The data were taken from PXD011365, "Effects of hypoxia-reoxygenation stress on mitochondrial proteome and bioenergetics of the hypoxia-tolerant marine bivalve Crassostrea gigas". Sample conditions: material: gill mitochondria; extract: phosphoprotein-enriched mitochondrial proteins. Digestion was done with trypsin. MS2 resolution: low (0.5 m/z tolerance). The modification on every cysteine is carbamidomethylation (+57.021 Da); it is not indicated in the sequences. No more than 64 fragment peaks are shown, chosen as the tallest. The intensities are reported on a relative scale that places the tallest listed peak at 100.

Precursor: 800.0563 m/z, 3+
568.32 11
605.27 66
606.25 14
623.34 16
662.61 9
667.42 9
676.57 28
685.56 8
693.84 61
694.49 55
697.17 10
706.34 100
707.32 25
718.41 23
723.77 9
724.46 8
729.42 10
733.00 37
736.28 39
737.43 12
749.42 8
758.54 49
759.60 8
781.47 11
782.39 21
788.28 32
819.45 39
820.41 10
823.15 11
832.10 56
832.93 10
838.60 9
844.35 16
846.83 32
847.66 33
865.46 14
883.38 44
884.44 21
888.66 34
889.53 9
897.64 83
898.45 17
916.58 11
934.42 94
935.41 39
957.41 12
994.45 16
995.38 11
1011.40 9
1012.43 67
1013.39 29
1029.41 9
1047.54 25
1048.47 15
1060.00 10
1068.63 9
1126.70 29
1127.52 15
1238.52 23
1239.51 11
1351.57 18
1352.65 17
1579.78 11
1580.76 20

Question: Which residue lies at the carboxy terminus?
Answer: Lysine (K)

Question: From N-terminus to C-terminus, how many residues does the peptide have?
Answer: 21 residues.

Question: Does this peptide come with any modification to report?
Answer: None.

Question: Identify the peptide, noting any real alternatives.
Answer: VYDSGTIFEPEILDITDDDLK
P(correct): 0.99

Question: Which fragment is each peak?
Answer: 605.27: y5+ | 606.25: y5+ 13C | 623.34: b6+ | 667.42: b12-H2O++ | 676.57: b12++ | 693.84: y12++ | 706.34: y6+ | 707.32: y6+ 13C | 718.41: b7-H2O+ | 733.00: b13++ | 736.28: b7+ | 737.43: b7+ 13C | 758.54: y13++ | 781.47: b14-H2O++ | 819.45: y7+ | 820.41: y7+ 13C | 832.10: y14++ | 846.83: b15++ | 865.46: b8-H2O+ | 883.38: b8+ | 884.44: b8+ 13C | 888.66: y15++ | 897.64: b16++ | 934.42: y8+ | 935.41: y8+ 13C | 994.45: b9-H2O+ | 995.38: b9-H2O+ 13C | 1012.43: b9+ or b18++ | 1047.54: y9+ | 1048.47: y9+ 13C | 1068.63: y19++ | 1126.70: b20++ | 1238.52: b11+ | 1239.51: b11+ 13C | 1351.57: b12+ | 1352.65: b12+ 13C | 1579.78: b14+

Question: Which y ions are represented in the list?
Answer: y5, y6, y7, y8, y9, y12, y13, y14, y15 and y19.

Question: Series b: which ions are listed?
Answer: b6, b7, b8, b11, b12, b13, b14, b15, b16 and b20.

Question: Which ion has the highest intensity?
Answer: The identity of the m/z 706.34 peak is y6+: the last 6 residues (TDDDLK), charge 1+.